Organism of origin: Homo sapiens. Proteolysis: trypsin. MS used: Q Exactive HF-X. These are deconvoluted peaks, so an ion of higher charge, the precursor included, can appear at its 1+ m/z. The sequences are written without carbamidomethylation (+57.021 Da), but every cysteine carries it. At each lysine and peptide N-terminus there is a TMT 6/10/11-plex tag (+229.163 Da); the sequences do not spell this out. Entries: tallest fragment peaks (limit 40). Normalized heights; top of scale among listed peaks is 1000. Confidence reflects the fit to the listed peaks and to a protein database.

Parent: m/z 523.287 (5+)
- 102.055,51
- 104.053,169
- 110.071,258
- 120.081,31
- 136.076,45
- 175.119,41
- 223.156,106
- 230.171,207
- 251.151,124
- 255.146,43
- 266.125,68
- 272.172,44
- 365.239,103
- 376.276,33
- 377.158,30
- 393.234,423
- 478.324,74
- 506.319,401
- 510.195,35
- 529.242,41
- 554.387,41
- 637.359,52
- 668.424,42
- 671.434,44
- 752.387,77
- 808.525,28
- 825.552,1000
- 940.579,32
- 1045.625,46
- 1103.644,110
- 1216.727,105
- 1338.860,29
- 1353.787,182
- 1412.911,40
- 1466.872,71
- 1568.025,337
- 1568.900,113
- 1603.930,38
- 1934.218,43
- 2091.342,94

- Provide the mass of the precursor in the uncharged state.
  2611.399 Da [(m/z − 1.00728) × 5].

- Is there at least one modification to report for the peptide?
  No modifications to list.

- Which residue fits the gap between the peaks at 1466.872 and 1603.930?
  The observed gap, 137.058, agrees with the residue mass of histidine (H), 137.059.

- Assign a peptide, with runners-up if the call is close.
  YLMDEGAHLHIYDPKVPR
Reliability: near certain, 99%

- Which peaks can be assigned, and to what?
  175.12  y1 +R
272.17  y2 +P
825.55  y5 +PKV
940.58  y6 +D
1103.64  y7 +Y
1216.73  y8 +I
1353.79  y9 +H
1466.87  y10 +L
1603.93  y11 +H
393.23  b1 +Y
506.32  b2 +L
637.36  b3 +M
752.39  b4 +D
255.15  y2-NH3
808.53  y5-NH3
365.24  a1
478.32  a2
223.16  internal HL-CO
251.15  internal HL
266.13  internal GAH
529.24  internal HIYD
554.39  internal PKV
102.06  immonium E
104.05  immonium M
110.07  immonium H
136.08  immonium Y
230.17  whole tag

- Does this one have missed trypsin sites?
  1 in total, after K15.

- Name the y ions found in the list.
  y1, y2, y5, y6, y7, y8, y9, y10 and y11.

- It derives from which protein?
  UDP-glucose 6-dehydrogenase (UGDH, O60701), residues 356 to 373.